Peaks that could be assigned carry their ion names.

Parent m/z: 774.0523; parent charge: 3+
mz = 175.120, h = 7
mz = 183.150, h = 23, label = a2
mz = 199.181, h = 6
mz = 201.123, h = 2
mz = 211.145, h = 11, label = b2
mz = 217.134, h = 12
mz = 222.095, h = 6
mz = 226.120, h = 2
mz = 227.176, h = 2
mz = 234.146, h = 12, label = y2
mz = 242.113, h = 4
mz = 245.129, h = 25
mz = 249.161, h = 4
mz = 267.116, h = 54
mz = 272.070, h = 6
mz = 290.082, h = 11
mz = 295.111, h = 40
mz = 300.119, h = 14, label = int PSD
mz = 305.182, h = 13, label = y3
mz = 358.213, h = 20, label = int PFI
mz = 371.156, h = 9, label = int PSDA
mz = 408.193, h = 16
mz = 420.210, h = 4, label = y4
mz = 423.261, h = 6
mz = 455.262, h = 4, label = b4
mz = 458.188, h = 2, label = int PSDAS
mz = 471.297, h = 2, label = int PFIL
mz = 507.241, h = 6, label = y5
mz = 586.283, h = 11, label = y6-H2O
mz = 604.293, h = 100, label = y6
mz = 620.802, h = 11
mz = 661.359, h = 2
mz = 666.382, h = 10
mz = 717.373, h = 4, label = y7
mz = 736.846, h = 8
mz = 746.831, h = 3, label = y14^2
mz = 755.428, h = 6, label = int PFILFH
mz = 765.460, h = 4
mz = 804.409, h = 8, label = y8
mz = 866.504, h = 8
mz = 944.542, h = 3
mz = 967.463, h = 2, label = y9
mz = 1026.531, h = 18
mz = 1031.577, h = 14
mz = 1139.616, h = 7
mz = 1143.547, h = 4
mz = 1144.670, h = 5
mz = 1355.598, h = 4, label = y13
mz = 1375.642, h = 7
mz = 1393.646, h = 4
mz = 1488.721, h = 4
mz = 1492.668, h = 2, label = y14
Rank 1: LPPFILFHGTDDYSIPSDASK, very high
Modifications: none | Chemical formula: C108H158N24O33 | Error: -3.1 ppm | Intensity explained: 46% | Cleavages seen: 12 of 20 | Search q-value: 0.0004 | Measured neutral mass: 2319.135 Da | Residues whose order the peaks leave open: L1-P2, P3-F4, I5-F7, G9-D12, S20-K21
Apparently also in the isolation window: MYLLC(+57.02)TVGSVYIK [z=2] - b2 295.111, b3 408.193, y3 423.261, y6 666.382, y8 866.504, y9 1026.531, y10 1139.616

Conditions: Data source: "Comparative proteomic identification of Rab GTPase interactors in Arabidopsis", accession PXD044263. Sample species: Arabidopsis thaliana. Conditions of this sample: strain: Col-0; material: roots; treatment: naphthyl acetic acid; dose: 5 µM; time: 3 days after treatment (17 days growth); medium: 0.3x Murashige and Skoog, 1% sucrose, liquid; extract: anti-GFP co-immunoprecipitation of crosslinked microsomes. The peptides come from proteins digested with trypsin. Instrument of acquisition: Q Exactive.